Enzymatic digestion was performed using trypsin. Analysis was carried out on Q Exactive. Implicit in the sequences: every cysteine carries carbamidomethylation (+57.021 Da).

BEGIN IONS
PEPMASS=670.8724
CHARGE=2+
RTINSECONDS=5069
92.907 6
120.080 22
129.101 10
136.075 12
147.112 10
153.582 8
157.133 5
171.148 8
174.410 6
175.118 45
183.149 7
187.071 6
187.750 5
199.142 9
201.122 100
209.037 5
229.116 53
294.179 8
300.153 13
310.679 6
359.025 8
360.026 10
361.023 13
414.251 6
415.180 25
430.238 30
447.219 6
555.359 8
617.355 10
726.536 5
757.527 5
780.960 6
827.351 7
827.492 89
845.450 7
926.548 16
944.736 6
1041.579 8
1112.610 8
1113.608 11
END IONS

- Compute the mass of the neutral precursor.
  The calculation (m/z − 1.00728) × 2 returns 1339.730 Da.

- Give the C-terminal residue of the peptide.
  It is arginine (R).

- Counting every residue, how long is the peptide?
  Number of residues: 12.

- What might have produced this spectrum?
  DIADVPITLIDR
Conf.: 0.99

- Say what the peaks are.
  {"y1+": 175.118, "y5+": 617.355, "y7+": 827.492, "y7++": 414.251, "y8+": 926.548, "y9+": 1041.579, "y10+": 1112.610, "b2+": 229.116, "b3+": 300.153, "b4+": 415.180, "a2+": 201.122, "int. AD": 187.071, "y10+ isotope": 1113.608}